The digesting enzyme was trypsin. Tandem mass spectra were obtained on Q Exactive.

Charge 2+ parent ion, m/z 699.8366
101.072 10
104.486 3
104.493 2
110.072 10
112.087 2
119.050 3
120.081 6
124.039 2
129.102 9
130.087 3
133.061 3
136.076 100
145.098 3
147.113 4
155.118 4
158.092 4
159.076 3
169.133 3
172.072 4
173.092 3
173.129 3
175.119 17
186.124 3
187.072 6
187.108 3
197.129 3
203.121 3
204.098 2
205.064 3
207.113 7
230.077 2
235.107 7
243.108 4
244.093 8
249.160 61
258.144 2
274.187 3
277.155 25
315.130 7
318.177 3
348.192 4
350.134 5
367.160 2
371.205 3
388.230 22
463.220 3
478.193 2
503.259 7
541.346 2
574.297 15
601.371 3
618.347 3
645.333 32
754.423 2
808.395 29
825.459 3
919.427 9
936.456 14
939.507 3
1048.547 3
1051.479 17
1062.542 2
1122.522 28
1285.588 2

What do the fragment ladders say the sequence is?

Since the precursor at m/z 699.8366 has charge 2+, its neutral mass is 1397.659 Da.

The y ions, taken from the C-terminus, build up from water plus a proton (19.018):
y1 175.119: +156.101 = R
y2 274.187: +99.068 = V
y3 388.230: +114.043 = N
y4 503.259: +115.029 = D
y5 574.297: +71.038 = A
y6 645.333: +71.036 = A
y7 808.395: +163.062 = Y
y8 936.456: +128.061 = Q
y9 1051.479: +115.023 = D
y10 1122.522: +71.043 = A
y11 1285.588: +163.066 = Y
Whole peptide (MH+) minus the last y ion: 113.08 = L/I

b ions, from the N-terminus, starting at a proton (1.007):
b2 277.155: +276.148 = a gap consistent with L/I + Y
b3 348.192: +71.037 = A
b4 463.220: +115.028 = D

Answer: the peptide is LYADQYAADNVR, with calculated mass 1397.658 Da. Telling L from I takes more than these masses.

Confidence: very high
Ion assignments: 175.119 -> y1, 274.187 -> y2, 388.230 -> y3, 503.259 -> y4, 574.297 -> y5, 645.333 -> y6, 808.395 -> y7, 936.456 -> y8, 1051.479 -> y9, 1122.522 -> y10, 1285.588 -> y11, 277.155 -> b2, 348.192 -> b3, 463.220 -> b4, 158.092 -> y1-NH3, 371.205 -> y3-NH3, 919.427 -> y8-NH3, 249.160 -> a2, 159.076 -> internal AD-CO, 187.072 -> internal AD, 207.113 -> internal YA-CO, 230.077 -> internal DN, 235.107 -> internal YA, 244.093 -> internal DQ, 315.130 -> internal ADQ, 350.134 -> internal YAD, 478.193 -> internal YADQ, 101.072 -> imm(Q), 112.087 -> imm(R-NH3), 136.076 -> imm(Y)